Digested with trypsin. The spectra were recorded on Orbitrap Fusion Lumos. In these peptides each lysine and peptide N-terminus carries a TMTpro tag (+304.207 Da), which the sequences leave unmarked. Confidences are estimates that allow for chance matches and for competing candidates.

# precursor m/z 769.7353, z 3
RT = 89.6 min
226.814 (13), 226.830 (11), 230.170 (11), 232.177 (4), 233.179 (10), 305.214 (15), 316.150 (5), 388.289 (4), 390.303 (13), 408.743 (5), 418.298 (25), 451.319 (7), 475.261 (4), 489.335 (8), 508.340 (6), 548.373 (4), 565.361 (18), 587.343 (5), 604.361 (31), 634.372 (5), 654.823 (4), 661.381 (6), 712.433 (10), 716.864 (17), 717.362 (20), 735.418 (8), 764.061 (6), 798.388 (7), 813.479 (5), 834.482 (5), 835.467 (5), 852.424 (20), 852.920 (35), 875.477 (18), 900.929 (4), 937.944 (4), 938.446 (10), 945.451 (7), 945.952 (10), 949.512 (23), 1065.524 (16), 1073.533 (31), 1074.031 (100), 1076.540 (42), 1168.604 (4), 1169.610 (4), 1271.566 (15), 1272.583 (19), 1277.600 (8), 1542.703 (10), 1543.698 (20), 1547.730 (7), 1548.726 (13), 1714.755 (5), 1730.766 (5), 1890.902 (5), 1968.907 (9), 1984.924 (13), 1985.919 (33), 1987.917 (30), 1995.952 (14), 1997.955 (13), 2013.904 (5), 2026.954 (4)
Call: not identified
Precursor neutral mass: 2306.184 Da